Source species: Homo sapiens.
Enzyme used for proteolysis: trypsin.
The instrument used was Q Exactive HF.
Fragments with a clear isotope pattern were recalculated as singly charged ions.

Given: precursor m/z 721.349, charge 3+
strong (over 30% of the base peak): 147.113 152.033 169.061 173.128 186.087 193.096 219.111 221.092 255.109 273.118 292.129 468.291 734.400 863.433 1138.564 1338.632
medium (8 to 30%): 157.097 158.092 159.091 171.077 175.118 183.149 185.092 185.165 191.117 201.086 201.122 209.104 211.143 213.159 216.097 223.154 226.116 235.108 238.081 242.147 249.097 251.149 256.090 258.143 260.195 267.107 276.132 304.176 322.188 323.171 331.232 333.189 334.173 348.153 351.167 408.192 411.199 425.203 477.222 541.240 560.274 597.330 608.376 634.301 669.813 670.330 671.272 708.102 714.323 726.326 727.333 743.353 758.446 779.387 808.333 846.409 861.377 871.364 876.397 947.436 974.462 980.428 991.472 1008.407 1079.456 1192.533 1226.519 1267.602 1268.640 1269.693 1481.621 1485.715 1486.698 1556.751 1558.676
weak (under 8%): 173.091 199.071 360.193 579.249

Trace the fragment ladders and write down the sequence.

Precursor m/z = 721.349, charge = 3+, neutral mass = 2161.025 Da.

Starting from water plus a proton (19.018), the y series reads from the C-terminus:
y1 147.113: +128.095 = K
y2 260.195: +113.082 = L/I
y3 331.232: +71.037 = A
y4 468.291: +137.059 = H
y5 597.330: +129.039 = E
y6 734.400: +137.070 = H
y7 863.433: +129.033 = E
y8 991.472: +128.039 = Q
y10 1267.602: +276.130 = a gap that could be E + F, or L/I + Y
y11 1338.632: +71.030 = A
y12 1485.715: +147.083 = F
y13 1556.751: +71.036 = A
Between the last y ion and the whole peptide (MH+): 605.28 = an open gap

From a start of one proton (1.007), the b ions read from the N-terminal end:
b2 186.087: +185.080 = a gap that could be A + N, or G + Q
b3 273.118: +87.031 = S

b 273.118 plus y 1556.751 differs from the neutral mass plus two protons by 333.17 = an open gap

These steps get as far as [gap 185.080]S[gap 333.17]AFA[gap 276.130]QEHEHALK, leaving the gaps open. I and L are not distinguished.

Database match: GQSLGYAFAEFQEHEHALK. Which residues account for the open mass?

185.080: GQ, 185.080 by calculation
333.17: LGY, 333.169 by calculation
276.130: EF, 276.111 by calculation
The peptide's calculated mass is 2161.023 Da.

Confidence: 0.99
Ions assigned:
147.113 y1
260.195 y2
331.232 y3
468.291 y4
597.330 y5
734.400 y6
863.433 y7
991.472 y8
1138.564 y9
1267.602 y10
634.301 y10 2+
1338.632 y11
669.813 y11 2+
1485.715 y12
743.353 y12 2+
1556.751 y13
186.087 b2
273.118 b3
846.409 y7-NH3
974.462 y8-NH3
169.061 b2-NH3
255.109 b3-H2O
256.090 b3-NH3
158.092 a2
173.091 int(AE-CO)
173.128 int(SL-CO)
191.117 int(AF-CO)
193.096 int(GY-CO)
201.086 int(AE)
201.122 int(SL)
209.104 int(HA)
216.097 int(QS)
219.111 int(AF)
221.092 int(GY)
235.108 int(YA)
249.097 int(EH-H2O)
258.143 int(SLG)
267.107 int(EH)
276.132 int(FQ)
292.129 int(GYA)
322.188 int(HAL)
334.173 int(LGY)
348.153 int(FAE)